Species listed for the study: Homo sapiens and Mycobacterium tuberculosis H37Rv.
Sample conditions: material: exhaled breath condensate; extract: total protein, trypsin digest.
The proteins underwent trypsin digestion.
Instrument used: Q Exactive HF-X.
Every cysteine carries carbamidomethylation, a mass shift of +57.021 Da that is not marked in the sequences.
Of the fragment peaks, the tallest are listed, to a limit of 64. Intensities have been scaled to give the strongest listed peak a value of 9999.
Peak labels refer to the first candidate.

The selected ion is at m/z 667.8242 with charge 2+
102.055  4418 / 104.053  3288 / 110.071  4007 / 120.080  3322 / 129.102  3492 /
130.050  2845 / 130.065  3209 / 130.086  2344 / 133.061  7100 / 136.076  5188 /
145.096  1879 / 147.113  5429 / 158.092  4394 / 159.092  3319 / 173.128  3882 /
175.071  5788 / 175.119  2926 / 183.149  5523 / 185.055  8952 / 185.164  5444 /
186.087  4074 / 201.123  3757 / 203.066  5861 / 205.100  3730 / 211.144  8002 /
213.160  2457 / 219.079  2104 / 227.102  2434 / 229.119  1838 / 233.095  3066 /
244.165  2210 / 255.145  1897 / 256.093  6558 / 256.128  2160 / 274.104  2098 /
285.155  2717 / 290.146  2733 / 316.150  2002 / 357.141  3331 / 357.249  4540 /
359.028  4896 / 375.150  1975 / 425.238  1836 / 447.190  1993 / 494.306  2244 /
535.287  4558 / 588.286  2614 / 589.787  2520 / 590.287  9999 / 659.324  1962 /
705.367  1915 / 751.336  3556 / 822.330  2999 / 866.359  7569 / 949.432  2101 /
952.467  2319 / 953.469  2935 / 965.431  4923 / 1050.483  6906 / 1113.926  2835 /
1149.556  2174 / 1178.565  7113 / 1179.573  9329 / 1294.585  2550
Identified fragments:
1050.483	y9
102.055	immonium E
158.092	a2
186.087	b2
104.053	immonium M
175.119	y1
285.155	b3
1149.556	y10
949.432	y8
705.367	y6
Possible sequences:
1) NAVTDEMSAQLR (very likely)
Mods: none
Chemical formula: C53H91N17O21S
Calculated mass: 1333.6296 Da
Bond coverage: 5 of 11
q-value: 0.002
Taxon: Mycobacterium tuberculosis
Precursor neutral mass: 1333.634 Da
Likely interfering peptide: DSATMSLDPEEEAEHPIK/3 at m/z 666.97, with y1 147.113, b2 203.066, b3 274.104, y3 357.249, b4 375.150, y4 494.306, y8 952.467, y10 1178.565